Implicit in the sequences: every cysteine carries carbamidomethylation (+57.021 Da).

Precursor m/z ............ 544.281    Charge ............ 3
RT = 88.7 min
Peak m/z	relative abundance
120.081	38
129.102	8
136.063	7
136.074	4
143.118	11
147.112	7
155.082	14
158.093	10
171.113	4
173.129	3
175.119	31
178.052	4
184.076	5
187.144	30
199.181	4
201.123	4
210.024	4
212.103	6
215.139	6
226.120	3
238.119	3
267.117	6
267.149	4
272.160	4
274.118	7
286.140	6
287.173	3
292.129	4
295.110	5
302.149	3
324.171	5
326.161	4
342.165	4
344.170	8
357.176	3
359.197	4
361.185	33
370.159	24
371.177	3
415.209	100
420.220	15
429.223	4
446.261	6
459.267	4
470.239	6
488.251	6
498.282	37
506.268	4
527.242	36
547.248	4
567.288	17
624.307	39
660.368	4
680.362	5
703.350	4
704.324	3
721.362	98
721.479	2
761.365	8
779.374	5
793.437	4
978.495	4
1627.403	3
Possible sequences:
* TLGSFFGSLPGFSSAR	very strong
Formula: C75H111N19O22 | Monoisotopic mass: 1629.8151 Da | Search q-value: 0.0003 | Residues whose order the peaks leave open: T1-L2, G7-L9, S13-A15
Fragment ions: immonium F (120.08), int(LG-CO) (143.12), int(PG) (155.08), y(1)-NH3 (158.09), int(LG) (171.11), int(SL-CO) (173.13), y(1) (175.12), a(2) (187.14), int(SL) (201.12), b(2) (215.14), b(3) (272.16), int(GSF-H2O) (274.12), int(GSF) (292.13), int(PGF) (302.15), b(4) (359.20), y(7)^2 (361.19), y(4) (420.22), b(5)-H2O (488.25), int(PGFSSA) (547.25), y(5) (567.29), y(6) (624.31), y(7)-H2O (703.35), y(7) (721.36), b(8)-H2O (779.37), y(10) (978.50)

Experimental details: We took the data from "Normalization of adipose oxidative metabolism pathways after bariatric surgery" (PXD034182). Material from Homo sapiens was analysed. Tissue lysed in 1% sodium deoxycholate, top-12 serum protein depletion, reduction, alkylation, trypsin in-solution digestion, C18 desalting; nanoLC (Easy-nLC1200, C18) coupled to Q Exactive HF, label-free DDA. Experimental condition: material: subcutaneous abdominal adipose tissue; clinical group: morbid obesity; time: baseline (at surgery). Proteins were subjected to digestion with trypsin. Note that the data were acquired on Q Exactive HF with HCD fragmentation.